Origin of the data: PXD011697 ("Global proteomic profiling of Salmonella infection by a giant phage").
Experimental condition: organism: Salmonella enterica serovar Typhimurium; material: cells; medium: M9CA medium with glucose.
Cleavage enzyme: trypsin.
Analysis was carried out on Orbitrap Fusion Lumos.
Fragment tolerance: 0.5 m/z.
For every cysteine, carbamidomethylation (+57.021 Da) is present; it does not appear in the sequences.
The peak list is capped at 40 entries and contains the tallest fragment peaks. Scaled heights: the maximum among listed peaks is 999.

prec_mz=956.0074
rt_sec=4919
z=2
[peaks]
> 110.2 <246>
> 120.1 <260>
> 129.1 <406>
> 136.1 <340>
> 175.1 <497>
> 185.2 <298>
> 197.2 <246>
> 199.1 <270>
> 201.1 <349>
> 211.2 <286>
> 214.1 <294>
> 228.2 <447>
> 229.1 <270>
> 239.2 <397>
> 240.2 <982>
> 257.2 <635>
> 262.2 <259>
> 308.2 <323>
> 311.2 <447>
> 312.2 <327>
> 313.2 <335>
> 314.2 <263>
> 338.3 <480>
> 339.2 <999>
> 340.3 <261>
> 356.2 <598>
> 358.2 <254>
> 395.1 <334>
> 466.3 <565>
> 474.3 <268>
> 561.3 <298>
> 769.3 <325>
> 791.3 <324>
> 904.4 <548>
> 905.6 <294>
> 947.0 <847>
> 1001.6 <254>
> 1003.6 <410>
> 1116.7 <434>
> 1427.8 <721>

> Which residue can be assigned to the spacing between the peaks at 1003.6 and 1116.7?
Gap 113.1: leucine or isoleucine (L/I), residue mass 113.1.

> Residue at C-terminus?
Arginine, R.

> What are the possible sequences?
#1 QQVQPDVLVICNALASR 99%

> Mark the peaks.
y(1) (175.1), b(2)-H2O (239.2), b(2) (257.2), y(2) (262.2), b(3)-H2O (338.3), b(3)-NH3 (339.2), b(3) (356.2), b(4)-H2O (466.3), y(7) (791.3), y(8) (904.4), y(8) 13C (905.6), precursor-H2O++ (947.0), y(9) (1003.6), y(10) (1116.7), y(13) (1427.8)

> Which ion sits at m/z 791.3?
The ion y(7) accounts for m/z 791.3: the last 7 residues (CNALASR), charge 1+.

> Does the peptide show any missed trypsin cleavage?
Missed cleavages: none.

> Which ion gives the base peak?
That's b(3)-NH3 at m/z 339.2, in other words the first 3 residues (QQV), charge 1+ after loss of ammonia.